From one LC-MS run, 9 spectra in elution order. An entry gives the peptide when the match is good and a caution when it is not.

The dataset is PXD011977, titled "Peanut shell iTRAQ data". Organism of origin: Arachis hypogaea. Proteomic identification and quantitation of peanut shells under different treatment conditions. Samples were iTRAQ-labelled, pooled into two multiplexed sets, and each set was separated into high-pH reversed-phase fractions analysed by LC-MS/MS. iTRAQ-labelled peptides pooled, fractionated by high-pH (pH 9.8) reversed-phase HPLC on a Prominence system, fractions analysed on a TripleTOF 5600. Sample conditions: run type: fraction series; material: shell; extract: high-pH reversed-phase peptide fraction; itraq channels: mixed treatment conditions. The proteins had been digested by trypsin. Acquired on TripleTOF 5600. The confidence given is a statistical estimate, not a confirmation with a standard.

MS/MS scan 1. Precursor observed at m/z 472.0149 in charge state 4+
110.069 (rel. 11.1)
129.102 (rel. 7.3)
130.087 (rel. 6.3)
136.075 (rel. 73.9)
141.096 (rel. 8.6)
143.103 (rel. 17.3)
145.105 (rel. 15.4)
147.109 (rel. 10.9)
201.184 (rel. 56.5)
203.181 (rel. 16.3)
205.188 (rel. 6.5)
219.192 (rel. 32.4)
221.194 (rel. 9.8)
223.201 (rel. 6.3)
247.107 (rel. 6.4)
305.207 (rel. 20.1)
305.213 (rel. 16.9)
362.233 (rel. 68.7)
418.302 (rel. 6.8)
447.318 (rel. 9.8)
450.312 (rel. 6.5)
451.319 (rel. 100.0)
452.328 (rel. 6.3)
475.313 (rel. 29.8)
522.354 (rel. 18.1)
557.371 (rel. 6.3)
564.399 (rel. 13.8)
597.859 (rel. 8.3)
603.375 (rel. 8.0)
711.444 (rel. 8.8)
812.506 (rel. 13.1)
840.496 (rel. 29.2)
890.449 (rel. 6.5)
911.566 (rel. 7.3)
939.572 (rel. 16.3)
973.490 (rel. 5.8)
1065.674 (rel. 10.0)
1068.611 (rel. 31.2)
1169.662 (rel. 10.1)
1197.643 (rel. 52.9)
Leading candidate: (itraq8)-GLQN(deam)GDTATSAIK(itraq8)
Probability correct: 95%
Error: -5.8 ppm
Bonds covered: 6 of 12
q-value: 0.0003
Observed mass: 1884.030 Da
Peaks accounted for: 451.319 y1; 564.399 y2; 362.233 b1; 475.313 b2; 603.375 b3; 890.449 b6; 973.490 b7-H2O; 447.318 a2; 305.213 cleaved tag

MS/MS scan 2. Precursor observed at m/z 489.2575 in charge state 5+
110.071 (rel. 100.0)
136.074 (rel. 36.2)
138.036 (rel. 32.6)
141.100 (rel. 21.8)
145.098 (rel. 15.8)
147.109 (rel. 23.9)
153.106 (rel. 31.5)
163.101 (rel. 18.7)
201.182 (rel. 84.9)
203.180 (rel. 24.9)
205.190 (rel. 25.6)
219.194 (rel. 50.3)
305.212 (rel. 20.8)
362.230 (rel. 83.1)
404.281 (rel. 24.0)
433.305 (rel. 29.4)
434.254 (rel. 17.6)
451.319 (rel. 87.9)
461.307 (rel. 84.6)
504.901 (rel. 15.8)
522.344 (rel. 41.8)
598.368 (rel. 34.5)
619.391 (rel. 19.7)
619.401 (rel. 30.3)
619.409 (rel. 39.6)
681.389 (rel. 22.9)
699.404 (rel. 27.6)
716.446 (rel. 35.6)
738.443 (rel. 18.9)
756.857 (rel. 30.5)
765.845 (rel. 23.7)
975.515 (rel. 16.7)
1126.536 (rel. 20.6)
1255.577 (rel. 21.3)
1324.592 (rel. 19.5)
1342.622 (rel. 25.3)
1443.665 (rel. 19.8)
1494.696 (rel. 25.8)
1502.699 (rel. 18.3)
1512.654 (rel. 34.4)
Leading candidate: (itraq8)-GVHTFEEESTSPVPPAK(itraq8) plus a sodium ion in place of a proton (+21.982 Da), site not determined
Probability correct: 90%
Observed mass: 2441.251 Da
Peaks accounted for: 451.319 y1; 619.409 y3; 362.230 b1; 461.307 b2; 598.368 b3; 699.404 b4; 975.515 b6; 1126.536 b7; 1255.577 b8; 1342.622 b9; 1443.665 b10; 765.845 b11++; 681.389 b4-H2O; 1324.592 b9-H2O; 756.857 b11-H2O++; 433.305 a2; 110.071 imm. H; 305.212 cleaved tag

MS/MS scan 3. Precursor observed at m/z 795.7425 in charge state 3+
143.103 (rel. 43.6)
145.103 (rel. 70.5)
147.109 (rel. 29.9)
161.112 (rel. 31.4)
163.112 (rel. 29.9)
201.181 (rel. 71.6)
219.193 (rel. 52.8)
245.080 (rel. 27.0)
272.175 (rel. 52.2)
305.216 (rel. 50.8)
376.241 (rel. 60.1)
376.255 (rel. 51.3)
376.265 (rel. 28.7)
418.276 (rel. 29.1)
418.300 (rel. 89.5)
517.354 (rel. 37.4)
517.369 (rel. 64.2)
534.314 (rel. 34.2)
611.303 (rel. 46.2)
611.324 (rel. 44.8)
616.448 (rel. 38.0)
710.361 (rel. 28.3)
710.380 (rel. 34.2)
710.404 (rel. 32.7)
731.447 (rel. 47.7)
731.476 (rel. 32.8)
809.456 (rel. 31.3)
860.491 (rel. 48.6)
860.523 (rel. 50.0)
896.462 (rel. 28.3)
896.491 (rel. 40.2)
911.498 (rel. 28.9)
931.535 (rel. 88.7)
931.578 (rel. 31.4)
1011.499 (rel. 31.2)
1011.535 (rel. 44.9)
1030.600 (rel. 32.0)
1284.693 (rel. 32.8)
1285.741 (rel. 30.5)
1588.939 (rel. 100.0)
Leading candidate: (itraq8)-LVVDEAVNDDN(deam)SVVAMHPR
Probability correct: 95%
Error: +4.5 ppm
Bonds covered: 12 of 18
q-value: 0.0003
Protein's organism: Arachis hypogaea
Observed mass: 2384.206 Da
Peaks accounted for: 272.175 y2; 611.303 y5; 710.380 y6; 809.456 y7; 896.491 y8; 1011.499 y9; 418.300 b1; 517.369 b2; 731.447 b4; 860.491 b5; 931.535 b6; 1030.600 b7

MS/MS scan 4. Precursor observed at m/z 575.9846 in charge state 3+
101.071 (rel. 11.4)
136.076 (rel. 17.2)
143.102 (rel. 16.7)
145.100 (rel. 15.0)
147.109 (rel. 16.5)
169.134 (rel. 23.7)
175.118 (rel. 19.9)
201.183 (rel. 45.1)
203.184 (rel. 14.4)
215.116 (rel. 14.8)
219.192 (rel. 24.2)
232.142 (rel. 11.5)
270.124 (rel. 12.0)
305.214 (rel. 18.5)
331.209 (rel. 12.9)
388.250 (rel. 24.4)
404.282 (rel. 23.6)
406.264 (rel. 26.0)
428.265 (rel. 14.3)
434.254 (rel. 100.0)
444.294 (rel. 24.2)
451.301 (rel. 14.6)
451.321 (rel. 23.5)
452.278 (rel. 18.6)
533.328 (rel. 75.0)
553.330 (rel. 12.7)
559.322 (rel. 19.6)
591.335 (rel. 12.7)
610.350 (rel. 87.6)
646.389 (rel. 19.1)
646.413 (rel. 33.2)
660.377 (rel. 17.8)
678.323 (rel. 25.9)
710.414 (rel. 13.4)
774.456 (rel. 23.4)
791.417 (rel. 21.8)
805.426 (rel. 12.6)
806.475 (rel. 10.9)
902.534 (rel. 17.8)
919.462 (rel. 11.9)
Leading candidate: (itraq8)-TFGPVQMTDIVGR at M+1
Probability correct: 99%
Bonds covered: 11 of 12
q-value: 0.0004
Observed mass: 1724.932 Da (M+1 peak)
Peaks accounted for: 175.118 y1; 232.142 y2; 331.209 y3; 444.294 y4; 559.322 y5; 660.377 y6; 791.417 y7; 919.462 y8; 406.264 b1; 553.330 b2; 610.350 b3; 806.475 b5; 215.116 y2-NH3; 101.071 imm. Q; 305.214 cleaved tag

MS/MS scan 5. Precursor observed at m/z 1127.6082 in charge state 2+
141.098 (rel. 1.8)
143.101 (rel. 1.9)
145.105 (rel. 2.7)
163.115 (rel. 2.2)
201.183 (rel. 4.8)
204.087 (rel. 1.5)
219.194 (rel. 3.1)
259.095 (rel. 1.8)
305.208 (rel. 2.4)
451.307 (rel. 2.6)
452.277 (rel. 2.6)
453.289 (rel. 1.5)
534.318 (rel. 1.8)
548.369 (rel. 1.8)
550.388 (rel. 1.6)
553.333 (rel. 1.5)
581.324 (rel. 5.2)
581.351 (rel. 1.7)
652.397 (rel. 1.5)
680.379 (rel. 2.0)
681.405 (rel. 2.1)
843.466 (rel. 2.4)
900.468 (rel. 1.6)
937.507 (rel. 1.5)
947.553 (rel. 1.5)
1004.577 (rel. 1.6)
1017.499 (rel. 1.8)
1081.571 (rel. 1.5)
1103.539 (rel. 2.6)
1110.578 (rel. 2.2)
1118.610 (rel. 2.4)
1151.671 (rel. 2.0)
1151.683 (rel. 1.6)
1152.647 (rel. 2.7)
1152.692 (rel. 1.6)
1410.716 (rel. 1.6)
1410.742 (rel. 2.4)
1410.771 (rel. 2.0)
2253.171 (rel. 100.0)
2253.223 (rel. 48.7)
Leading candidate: (itraq8)-FEVYGSDFGWGRPK(itraq8) at M+1
Probability correct: 90%
Bonds covered: 8 of 13
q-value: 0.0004
Observed mass: 2253.202 Da (M+1 peak)
Peaks accounted for: 548.369 y2; 1004.577 y6; 1151.671 y7; 1410.742 y10; 452.277 b1; 581.324 b2; 680.379 b3; 843.466 b4; 900.468 b5; 553.333 a2; 652.397 a3; 2253.171 precursor

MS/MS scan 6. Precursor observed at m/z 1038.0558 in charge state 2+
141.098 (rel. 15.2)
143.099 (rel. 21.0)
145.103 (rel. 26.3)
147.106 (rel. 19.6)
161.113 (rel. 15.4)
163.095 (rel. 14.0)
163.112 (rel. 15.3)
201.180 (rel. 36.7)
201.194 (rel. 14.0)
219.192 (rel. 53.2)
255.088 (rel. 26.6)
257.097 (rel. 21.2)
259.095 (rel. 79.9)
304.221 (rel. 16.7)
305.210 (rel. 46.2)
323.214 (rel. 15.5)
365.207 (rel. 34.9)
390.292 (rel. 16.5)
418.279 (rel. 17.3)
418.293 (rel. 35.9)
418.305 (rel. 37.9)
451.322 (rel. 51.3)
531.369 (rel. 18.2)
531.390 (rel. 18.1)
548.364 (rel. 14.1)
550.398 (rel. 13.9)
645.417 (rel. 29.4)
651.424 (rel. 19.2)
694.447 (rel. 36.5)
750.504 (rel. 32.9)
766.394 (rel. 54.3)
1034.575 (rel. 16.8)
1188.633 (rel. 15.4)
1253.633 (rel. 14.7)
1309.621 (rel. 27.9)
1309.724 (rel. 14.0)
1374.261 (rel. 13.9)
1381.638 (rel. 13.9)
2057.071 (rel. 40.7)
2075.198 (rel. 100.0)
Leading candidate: (itraq8)-IIYAGVNASDVNFSSGR at M+1
Probability correct: 75%
Alternative assignments: something unlisted (prob. 25%)
Observed mass: 2074.097 Da (M+1 peak)
Peaks accounted for: 766.394 y7; 1309.621 y13; 418.293 b1; 531.390 b2; 694.447 b3

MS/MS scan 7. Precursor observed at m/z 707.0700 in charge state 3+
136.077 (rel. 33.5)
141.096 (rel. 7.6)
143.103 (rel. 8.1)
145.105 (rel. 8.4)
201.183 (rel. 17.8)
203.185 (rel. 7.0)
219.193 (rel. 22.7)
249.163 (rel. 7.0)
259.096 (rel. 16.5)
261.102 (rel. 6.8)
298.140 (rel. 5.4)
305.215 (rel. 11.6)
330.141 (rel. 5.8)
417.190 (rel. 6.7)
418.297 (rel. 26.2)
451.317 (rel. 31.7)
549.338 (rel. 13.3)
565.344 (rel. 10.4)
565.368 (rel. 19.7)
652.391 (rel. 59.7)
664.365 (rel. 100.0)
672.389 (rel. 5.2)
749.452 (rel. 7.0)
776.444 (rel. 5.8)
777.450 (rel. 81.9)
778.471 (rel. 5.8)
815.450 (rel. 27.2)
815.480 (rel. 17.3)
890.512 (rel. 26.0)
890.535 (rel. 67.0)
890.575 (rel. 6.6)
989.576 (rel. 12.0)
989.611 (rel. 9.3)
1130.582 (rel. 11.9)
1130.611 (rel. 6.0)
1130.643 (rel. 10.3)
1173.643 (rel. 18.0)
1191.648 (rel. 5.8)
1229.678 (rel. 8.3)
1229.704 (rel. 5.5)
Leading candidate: (itraq8)-LMDLIVN(deam)SLYSNK(itraq8)
Probability correct: 95%
Error: +1.2 ppm
Bonds covered: 11 of 12
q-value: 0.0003
Observed mass: 2118.188 Da
Peaks accounted for: 451.317 y1; 565.368 y2; 652.391 y3; 815.450 y4; 1130.611 y7; 1229.678 y8; 418.297 b1; 549.338 b2; 664.365 b3; 777.450 b4; 890.535 b5; 989.611 b6; 1191.648 b8; 1173.643 b8-H2O; 749.452 a4; 136.077 imm. Y; 305.215 cleaved tag

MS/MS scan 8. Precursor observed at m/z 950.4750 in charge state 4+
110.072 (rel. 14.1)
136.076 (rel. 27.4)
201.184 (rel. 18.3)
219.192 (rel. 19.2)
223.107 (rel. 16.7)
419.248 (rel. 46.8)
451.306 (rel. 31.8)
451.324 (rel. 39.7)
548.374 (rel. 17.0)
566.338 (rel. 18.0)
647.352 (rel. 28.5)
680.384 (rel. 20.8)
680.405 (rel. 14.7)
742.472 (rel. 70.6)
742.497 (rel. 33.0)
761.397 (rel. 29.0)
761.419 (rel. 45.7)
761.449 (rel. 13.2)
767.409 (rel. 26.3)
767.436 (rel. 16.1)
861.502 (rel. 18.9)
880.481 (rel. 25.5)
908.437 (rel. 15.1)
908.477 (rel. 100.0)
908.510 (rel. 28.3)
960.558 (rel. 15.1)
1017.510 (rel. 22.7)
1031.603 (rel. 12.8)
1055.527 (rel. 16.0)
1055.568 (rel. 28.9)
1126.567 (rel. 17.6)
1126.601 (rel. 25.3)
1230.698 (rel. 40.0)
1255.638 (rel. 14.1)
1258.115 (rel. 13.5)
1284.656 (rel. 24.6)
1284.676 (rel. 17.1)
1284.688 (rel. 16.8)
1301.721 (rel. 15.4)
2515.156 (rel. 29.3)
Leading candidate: (itraq8)-NIDNFFAENEMLAFSMHVVPGISYSNDK(itraq8) at M+1
Probability correct: 70%
Alternative assignments: (itraq8)-NIDNFFAEN(deam)EMLAFSMHVVPGISYSNDK(itraq8) (prob. 15%); something unlisted (prob. 15%)
The 1 Da shift has two readings: isotope or deamidation.
Protein's organism: Arachis hypogaea
Observed mass: 3797.871 Da (M+1 peak)
Peaks accounted for, taking the likeliest candidate: 451.324 y1; 566.338 y2; 680.384 y3; 767.409 y4; 1017.510 y6; 1284.676 y9; 419.248 b1; 647.352 b3; 761.419 b4; 908.477 b5; 1055.527 b6; 1126.567 b7; 1255.638 b8; 880.481 a5; 110.072 imm. H; 136.076 imm. Y

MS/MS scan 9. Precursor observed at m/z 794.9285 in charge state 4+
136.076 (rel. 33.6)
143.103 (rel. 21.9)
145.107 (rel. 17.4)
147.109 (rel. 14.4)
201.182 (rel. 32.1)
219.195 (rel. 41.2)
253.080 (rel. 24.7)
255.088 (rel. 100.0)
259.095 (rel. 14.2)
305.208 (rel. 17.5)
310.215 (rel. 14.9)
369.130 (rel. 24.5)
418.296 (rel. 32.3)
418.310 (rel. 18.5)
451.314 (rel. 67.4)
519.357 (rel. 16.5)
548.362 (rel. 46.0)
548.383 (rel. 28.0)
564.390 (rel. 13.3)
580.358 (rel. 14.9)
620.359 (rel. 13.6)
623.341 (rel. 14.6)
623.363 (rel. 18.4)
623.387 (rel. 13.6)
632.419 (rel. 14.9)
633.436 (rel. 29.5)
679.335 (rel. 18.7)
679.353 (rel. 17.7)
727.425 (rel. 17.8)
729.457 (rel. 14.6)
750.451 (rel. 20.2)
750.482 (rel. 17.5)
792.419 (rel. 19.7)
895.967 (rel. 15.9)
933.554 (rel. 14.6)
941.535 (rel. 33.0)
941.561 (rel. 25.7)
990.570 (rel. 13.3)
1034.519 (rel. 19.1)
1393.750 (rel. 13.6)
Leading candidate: (itraq8)-GMEGLNQAEVGTGLQVFYNLGELK(itraq8) at M+1
Probability correct: 45%
Alternative assignments: (itraq8)-GMEGLNQAEVGTGLQVFYN(deam)LGELK(itraq8) (prob. 10%); something unlisted (prob. 45%)
The 1 Da shift has two readings: isotope or deamidation.
Observed mass: 3175.685 Da (M+1 peak)
Peaks accounted for, taking the likeliest candidate: 451.314 y1; 679.335 b4; 792.419 b5; 1034.519 b7; 136.076 imm. Y